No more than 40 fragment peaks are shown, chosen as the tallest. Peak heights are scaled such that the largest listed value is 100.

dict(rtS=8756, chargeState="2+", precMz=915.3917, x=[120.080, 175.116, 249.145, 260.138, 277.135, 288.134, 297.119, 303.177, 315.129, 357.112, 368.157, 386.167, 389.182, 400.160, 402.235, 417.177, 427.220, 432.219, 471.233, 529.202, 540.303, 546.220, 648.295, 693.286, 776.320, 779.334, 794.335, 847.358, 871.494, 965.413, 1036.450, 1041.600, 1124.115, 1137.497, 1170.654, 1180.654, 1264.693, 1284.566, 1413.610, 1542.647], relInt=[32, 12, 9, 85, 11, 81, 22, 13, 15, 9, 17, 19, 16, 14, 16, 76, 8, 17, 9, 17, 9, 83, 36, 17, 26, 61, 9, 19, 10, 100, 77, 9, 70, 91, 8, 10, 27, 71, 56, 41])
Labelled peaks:
imm. F: 120.080
y1+: 175.116
a2+: 260.138
b2+: 288.134
y2+: 303.177
a3+: 389.182
b3+: 417.177
y3+: 432.219
b4+: 546.220
y5+: 648.295
b5+: 693.286
b6-H2O+: 776.320
y6+: 779.334
b6+: 794.335
b7-H2O+: 847.358
y7+: 965.413
y8+: 1036.450
y9+: 1137.497
y10+: 1284.566
y11+: 1413.610
y12+: 1542.647
Interpretation: [Delta:H(2)C(2)]-NFEEFTAWMTDEQR (0.85)
Modifications: an acetaldehyde adduct on the N-terminus; Calculated monoisotopic mass: 1828.7726 Da; Error: -2.1 ppm; Backbone bonds with an ion: 11 of 13; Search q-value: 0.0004; Protein match: F-BAR domain-containing protein (HPBE_LOCUS9834, A0A3P7ZEG5); Location: 153-166; Protein's organism: Heligmosomoides polygyrus

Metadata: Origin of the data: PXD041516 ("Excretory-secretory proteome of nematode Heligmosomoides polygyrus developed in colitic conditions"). Organism of origin: Heligmosomoides polygyrus bakeri. Sample conditions: material: excretory-secretory products; time: L4 stage (6 days post infection). The digestion used trypsin. Instrument used: LTQ Orbitrap Elite.